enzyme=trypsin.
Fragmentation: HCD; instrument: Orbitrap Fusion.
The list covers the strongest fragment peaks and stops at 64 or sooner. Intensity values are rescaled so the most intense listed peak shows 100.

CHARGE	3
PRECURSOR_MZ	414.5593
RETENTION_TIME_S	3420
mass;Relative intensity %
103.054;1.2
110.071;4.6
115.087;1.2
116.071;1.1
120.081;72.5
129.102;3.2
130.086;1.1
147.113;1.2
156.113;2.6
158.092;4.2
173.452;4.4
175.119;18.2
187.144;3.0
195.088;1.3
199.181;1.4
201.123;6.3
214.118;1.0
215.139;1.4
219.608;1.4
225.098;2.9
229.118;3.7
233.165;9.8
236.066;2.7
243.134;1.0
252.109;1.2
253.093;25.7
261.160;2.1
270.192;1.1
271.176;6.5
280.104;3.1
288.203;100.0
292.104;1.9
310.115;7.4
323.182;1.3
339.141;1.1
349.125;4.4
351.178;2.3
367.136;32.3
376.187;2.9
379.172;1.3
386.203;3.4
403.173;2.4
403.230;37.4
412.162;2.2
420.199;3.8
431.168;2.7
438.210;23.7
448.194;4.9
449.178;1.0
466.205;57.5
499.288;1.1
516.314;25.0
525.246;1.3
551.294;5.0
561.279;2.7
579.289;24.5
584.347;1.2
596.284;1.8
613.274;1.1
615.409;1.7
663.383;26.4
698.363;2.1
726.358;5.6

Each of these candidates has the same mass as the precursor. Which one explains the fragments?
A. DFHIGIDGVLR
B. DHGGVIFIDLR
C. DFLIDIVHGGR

(B)

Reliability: near certain
Explained peaks:
| m/z | ion |
|---|---|
| 175.119 | y1 |
| 288.203 | y2 |
| 403.230 | y3 |
| 516.314 | y4 |
| 663.383 | y5 |
| 253.093 | b2 |
| 310.115 | b3 |
| 367.136 | b4 |
| 466.205 | b5 |
| 579.289 | b6 |
| 726.358 | b7 |
| 158.092 | y1-NH3 |
| 270.192 | y2-H2O |
| 271.176 | y2-NH3 |
| 386.203 | y3-NH3 |
| 499.288 | y4-NH3 |
| 292.104 | b3-H2O |
| 349.125 | b4-H2O |
| 448.194 | b5-H2O |
| 561.279 | b6-H2O |
| 225.098 | a2 |
| 339.141 | a4 |
| 438.210 | a5 |
| 551.294 | a6 |
| 698.363 | a7 |
| 195.088 | HG internal |
| 201.123 | ID-CO internal |
| 214.118 | GGV internal |
| 229.118 | ID internal |
| 233.165 | IF-CO internal |
| 252.109 | HGG internal |
| 261.160 | IF internal |
| 351.178 | HGGV internal |
| 376.187 | FID internal |
| 110.071 | Imm-H |
| 120.081 | Imm-F |